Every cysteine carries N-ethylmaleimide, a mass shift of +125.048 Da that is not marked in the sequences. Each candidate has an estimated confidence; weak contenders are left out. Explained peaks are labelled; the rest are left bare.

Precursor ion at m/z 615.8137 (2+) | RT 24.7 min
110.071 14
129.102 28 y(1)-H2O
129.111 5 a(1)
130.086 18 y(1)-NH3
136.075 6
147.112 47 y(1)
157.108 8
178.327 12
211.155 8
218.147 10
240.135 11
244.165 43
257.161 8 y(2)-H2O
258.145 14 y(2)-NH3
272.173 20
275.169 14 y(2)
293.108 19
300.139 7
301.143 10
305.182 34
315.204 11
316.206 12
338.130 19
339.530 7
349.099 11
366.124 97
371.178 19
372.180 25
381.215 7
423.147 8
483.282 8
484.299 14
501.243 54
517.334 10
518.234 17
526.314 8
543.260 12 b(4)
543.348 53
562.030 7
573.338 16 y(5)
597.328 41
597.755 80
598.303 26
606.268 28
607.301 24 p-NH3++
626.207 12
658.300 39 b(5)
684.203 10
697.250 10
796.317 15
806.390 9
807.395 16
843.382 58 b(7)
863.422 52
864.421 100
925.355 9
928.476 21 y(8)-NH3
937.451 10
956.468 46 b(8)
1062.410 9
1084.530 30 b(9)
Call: REWADGQIQK, 99%
Modifications: none
Formula: C53H83N17O17
Cleavages seen: 5 of 9
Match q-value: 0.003
Specificity: one end was not made by the enzyme

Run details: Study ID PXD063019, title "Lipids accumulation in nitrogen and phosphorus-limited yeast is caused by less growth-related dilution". The study covers Yarrowia lipolytica and Rhodotorula toruloides. Experimental condition: strain: IFO0880; material: cells; method: label-free data-dependent acquisition, Orbitrap Fusion Lumos. Protease for the digest: trypsin. Fragmentation mode: HCD.